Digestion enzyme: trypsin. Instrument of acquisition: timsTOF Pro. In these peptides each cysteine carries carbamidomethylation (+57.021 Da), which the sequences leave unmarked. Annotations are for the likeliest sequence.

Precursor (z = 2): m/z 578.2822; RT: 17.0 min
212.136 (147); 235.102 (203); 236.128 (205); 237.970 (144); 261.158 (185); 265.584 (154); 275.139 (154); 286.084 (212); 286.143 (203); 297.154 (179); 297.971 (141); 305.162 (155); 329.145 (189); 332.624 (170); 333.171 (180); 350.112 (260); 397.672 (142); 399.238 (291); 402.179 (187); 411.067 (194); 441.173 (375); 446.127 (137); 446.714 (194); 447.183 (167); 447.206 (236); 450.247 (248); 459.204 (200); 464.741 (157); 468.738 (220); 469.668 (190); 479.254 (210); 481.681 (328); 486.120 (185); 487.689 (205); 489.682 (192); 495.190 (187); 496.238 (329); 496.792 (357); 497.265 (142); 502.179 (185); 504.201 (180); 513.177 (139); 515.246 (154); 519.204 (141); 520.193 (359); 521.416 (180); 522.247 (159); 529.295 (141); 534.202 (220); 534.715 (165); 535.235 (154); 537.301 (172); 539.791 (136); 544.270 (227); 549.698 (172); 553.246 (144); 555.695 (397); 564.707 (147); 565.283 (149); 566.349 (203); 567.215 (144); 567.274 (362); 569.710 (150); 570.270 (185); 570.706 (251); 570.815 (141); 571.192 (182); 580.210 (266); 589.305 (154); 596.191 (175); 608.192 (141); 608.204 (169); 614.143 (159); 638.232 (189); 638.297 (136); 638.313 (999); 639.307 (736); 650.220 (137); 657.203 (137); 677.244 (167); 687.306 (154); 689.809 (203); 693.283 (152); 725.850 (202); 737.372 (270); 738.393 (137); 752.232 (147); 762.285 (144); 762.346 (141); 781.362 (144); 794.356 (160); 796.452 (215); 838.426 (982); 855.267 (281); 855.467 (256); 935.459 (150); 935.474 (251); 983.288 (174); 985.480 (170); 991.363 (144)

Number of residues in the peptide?
Peptide length = 11 residues.

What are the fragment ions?
333.171 is y(3)+; 496.238 is y(4)+; 567.274 is y(5)+; 638.313 is y(6)+; 737.372 is y(7)+; 838.426 is y(8)+; 935.474 is y(9)+; 589.305 is b(6)+; 275.139 is y(5)-H2O++

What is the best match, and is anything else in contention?
YGPTVAAYADK
Estimated confidence: confident, 99%

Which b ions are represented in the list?
b6.

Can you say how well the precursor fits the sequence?
-9.5 ppm, based on a calculated m/z of 578.2877.